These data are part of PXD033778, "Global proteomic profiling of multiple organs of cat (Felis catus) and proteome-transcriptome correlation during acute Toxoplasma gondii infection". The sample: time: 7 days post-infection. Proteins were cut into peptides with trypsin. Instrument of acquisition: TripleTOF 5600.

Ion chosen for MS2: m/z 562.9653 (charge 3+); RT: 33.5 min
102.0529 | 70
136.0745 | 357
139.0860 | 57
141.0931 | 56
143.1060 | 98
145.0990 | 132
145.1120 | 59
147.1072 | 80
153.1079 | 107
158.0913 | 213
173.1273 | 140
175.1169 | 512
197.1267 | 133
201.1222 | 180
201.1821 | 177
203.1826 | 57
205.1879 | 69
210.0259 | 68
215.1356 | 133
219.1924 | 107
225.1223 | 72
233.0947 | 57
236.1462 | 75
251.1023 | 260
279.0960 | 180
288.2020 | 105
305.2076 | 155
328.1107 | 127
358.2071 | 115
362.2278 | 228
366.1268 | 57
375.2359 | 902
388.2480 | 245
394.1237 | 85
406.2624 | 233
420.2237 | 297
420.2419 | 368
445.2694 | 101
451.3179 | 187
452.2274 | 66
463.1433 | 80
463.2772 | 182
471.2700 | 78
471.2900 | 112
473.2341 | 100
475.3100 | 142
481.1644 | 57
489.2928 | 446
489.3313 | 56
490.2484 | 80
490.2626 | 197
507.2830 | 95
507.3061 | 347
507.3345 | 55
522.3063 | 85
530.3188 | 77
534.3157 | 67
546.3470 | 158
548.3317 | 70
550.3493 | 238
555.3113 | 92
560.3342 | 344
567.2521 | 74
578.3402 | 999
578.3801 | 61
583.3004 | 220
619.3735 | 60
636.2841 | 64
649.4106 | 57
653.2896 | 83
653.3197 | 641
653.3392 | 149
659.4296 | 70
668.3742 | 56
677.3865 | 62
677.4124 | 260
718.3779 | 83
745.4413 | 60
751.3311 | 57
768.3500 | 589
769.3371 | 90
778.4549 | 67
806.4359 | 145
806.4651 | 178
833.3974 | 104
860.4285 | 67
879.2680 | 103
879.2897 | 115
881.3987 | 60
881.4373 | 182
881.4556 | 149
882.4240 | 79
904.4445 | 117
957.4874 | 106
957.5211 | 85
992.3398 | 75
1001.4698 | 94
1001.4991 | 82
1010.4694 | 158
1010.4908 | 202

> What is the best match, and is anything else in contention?
[iTRAQ8plex]-TTAVEIDYDSLR
Match probability: 99%
Close rivals: -

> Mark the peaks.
{"b3": 578.34, "y3": 375.24, "y5": 653.32, "y6": 768.35, "y1": 175.12, "b2-H2O": 489.29, "immonium Y": 136.07, "b2": 507.31, "b3-H2O": 560.33, "internal-DY-CO": 251.10, "b4": 677.41, "a3": 550.35, "b1": 406.26, "y1-NH3": 158.09, "y4": 490.26, "y7": 881.44, "internal-SL": 201.12, "internal-DY": 279.10, "b5": 806.47, "y8": 1010.47, "internal-SL-CO": 173.13, "y3-NH3": 358.21, "y2": 288.20, "y4-NH3": 473.23, "internal-DYD": 394.12, "a5": 778.45, "internal-YDS": 366.13, "y6-NH3": 751.33}